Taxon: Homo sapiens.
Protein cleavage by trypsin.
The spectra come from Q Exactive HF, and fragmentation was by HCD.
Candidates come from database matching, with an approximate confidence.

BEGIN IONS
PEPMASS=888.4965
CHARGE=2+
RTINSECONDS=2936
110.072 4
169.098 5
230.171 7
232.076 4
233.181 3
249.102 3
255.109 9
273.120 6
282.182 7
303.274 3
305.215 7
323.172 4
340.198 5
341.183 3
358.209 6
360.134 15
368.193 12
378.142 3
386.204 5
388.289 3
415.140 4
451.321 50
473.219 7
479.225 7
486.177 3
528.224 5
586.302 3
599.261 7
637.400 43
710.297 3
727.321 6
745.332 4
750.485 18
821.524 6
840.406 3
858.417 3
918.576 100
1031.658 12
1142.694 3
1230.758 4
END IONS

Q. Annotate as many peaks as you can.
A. {"y1": 451.321, "y2": 637.400, "y3": 750.485, "y4": 821.524, "y5": 918.576, "y6": 1031.658, "y8": 1230.758, "b4": 273.120, "b5": 386.204, "b8": 745.332, "b9": 858.417, "y7-NH3": 1142.694, "b4-H2O": 255.109, "b5-H2O": 368.193, "b6-H2O": 528.224, "b7-H2O": 599.261, "b8-H2O": 727.321, "b9-H2O": 840.406, "a5": 358.209, "int. PA": 169.098, "int. C(cam)A": 232.076, "int. LPA": 282.182, "int. C(cam)AQ": 360.134, "int. LC(cam)AQ": 473.219, "tag ion": 305.215}

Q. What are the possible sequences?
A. GGGTLC(cam)AQLPALWK(tmtpro)
Confidence: near certain
Competing matches: none

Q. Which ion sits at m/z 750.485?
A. What appears at m/z 750.485 is y3, namely the last 3 residues (LWK), charge 1+.